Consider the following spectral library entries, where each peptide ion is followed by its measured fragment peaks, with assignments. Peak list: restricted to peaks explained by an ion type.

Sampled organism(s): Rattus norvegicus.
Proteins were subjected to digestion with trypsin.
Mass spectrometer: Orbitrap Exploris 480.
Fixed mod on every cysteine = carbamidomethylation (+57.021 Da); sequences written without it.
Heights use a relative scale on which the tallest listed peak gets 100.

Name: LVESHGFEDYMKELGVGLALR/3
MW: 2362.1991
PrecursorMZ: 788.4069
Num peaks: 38
120.081 22 immonium F
136.076 33 immonium Y
175.119 25 y1
185.165 67 a2
201.123 15 internal-VE-CO
213.160 33 b2
225.098 8 internal-SH
229.118 10 internal-VE
260.142 8 internal-MK
316.150 21 internal-VES
354.140 5 internal-ESH
359.240 8 y3
371.228 4 internal-KEL
429.234 8 b4
472.323 6 y4
529.345 46 y5
538.298 10 a5
566.294 7 b5
623.316 7 b6
628.413 16 y6
685.435 100 y7
770.385 5 b7
798.519 78 y8
927.562 82 y9
1014.451 33 b9
1055.656 51 y10
1149.514 7 a10
1177.515 31 b10
1186.699 12 y11
1280.559 5 a11
1308.558 26 b11
1349.760 5 y12
1565.689 12 b13
1740.901 7 y15
1797.920 26 y16
1934.979 18 y17
2022.010 14 y18
2151.054 18 y19
Confidence: high, 99%

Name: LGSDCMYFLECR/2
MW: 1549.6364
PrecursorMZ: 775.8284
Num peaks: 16
120.081 83 immonium F
133.043 22 immonium C(cam)
136.076 54 immonium Y
143.118 19 a2
171.113 39 b2
175.119 57 y1
258.145 28 b3
335.150 29 y2
464.192 23 y3
577.275 33 y4
724.344 67 y5
887.407 100 y6
1018.448 53 y7
1178.481 38 y8
1293.498 15 y9
1437.557 28 y11
Confidence: high, 99%

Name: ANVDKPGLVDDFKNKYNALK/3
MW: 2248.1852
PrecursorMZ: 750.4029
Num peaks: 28
120.081 20 immonium F
129.102 100 y1-H2O
136.076 13 immonium Y
147.113 28 y1
186.087 86 b2
260.197 10 y2
268.165 13 internal-PGL
285.156 9 b3
331.234 6 y3
367.234 5 internal-PGLV
400.183 10 b4
445.277 7 y4
482.261 8 internal-PGLVD
597.289 9 internal-PGLVDD
608.341 10 y5
736.440 7 y6
850.478 22 y7
978.581 6 y8
1124.560 10 b11
1125.641 13 y9
1240.671 6 y10
1355.699 10 y11
1624.866 9 y14
1703.922 8 y15-H2O
1721.922 63 y15
1850.033 7 y16
1965.048 13 y17
2064.115 7 y18
Confidence: high, 99%

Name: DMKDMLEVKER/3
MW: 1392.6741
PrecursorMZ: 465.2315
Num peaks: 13
175.119 100 y1
219.080 44 a2
247.075 17 b2
266.166 22 y4²⁺
304.161 29 y2
432.256 87 y3
490.197 17 b4
531.325 54 y4
621.236 20 b5
660.366 41 y5
773.449 28 y6
1019.522 21 y8
1147.603 30 y9
Confidence: high, 99%

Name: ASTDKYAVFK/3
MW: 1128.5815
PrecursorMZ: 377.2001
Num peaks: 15
120.081 72 immonium F
129.102 100 y1-H2O
131.082 12 a2
136.076 24 immonium Y
147.113 27 y1
159.077 7 b2
197.129 3 y3²⁺
294.181 13 y2
393.252 3 y3
464.287 5 y4
666.308 3 b6
755.444 3 y6
870.473 7 y7
971.519 4 y8
1058.551 4 y9
Confidence: high, 99%

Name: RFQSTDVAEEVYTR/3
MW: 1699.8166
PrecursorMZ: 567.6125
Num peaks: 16
120.081 13 immonium F
136.076 14 immonium Y
175.119 23 y1
276.167 10 y2
300.155 17 internal-VAE
408.703 12 b7-H2O²⁺
432.236 8 b3
439.230 32 y3
538.298 30 y4
667.341 31 y5
735.341 100 b6
796.382 28 y6
834.409 27 b7
867.419 27 y7
905.444 15 b8
1034.489 7 b9
Confidence: high, 99%